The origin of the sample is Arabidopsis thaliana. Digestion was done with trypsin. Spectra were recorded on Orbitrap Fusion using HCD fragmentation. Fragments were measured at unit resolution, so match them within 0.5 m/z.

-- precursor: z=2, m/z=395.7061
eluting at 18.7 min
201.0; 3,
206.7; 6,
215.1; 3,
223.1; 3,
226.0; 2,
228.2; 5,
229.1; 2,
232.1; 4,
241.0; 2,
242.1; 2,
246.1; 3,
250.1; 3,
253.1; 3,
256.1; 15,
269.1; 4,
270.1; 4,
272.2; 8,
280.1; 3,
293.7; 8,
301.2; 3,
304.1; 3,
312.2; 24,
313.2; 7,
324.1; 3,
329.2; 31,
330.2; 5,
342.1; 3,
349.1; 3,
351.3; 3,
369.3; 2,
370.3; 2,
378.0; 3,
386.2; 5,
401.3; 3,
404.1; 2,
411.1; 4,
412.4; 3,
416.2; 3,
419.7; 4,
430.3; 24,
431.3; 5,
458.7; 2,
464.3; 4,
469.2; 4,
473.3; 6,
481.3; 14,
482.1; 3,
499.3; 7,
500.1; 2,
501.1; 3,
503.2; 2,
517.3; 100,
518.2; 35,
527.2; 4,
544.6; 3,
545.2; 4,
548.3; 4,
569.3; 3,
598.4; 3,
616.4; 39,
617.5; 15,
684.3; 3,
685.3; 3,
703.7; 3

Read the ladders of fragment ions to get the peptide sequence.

At charge 2+, a precursor m/z of 395.7061 gives a neutral mass of 789.398 Da.

The y ions, taken from the C-terminus, build up from water plus a proton (19.018):
y2 232.1: +213.1 = possibly G + R, or N + V
y3 329.2: +97.1 = P
y4 430.3: +101.1 = T
y5 517.3: +87.0 = S
y6 616.4: +99.1 = V
Mass difference, last y ion to MH+: 174.0 = possibly A + C, or S + S

Partial sequence: <174.0>VSTP<213.1>.

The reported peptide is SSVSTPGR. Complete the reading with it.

SS weighs 174.064, for the gap of 174.0.
GR weighs 213.123, for the gap of 213.1.
Total: 789.398 Da calculated, 789.398 Da from the precursor.

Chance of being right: 99%
What each peak is: y5 (517.3), y6 (616.4), y5 iso1 (518.2), y3 (329.2), y4 (430.3), y3-17 (312.2), b3-18 (256.1), y6 iso1 (617.5), y5-18 (499.3), y4 iso1 (431.3), y2 (232.1), y2-17 (215.1)